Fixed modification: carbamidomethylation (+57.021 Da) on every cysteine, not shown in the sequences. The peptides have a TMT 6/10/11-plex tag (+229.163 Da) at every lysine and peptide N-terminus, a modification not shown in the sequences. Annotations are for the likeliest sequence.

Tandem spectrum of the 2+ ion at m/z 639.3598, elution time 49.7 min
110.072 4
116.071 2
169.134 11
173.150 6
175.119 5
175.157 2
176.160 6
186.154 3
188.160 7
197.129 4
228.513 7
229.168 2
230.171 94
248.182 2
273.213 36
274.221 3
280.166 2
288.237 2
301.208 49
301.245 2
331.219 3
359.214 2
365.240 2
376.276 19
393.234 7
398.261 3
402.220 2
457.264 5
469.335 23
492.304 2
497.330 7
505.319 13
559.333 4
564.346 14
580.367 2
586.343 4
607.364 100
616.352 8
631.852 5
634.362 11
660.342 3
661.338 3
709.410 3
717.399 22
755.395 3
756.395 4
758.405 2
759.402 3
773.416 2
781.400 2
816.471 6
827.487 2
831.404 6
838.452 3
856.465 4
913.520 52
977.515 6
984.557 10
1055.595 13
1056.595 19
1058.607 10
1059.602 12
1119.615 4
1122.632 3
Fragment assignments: 376.276 y1, 505.319 y2, 634.362 y3, 781.400 y4, 977.515 y6, 301.208 b1, 398.261 b2, 497.330 b3, 773.416 b5, 616.352 y3-H2O, 717.399 y4-CH4SO, 816.471 y5-CH4SO, 913.520 y6-CH4SO, 580.367 b4-CH4SO, 709.410 b5-CH4SO, 755.395 b5-H2O, 838.452 b6-CH4SO, 273.213 a1, 469.335 a3, 607.364 parent-CH4SO^2, 230.171 tag ion
Sequence: APVM(+15.99)EEK 99%
Modifications: oxidation on M4 | Calculated monoisotopic mass: 1276.7103 Da | Mass error: -4.1 ppm | Intensity explained: 68% | Source protein: Vacuolar protein sorting-associated protein 1 (VPS1, P21576) | Protein positions: 572-578 | Organism: Saccharomyces cerevisiae | Precursor neutral mass: 1276.705 Da | Stretches of unproven order: none

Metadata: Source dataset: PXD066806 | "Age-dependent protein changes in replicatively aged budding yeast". Taxonomy: Saccharomyces cerevisiae. Recorded for this sample: strain: BY4743 (diploid); material: isolated nuclei. Protease for the digest: trypsin. The instrument used was Q Exactive.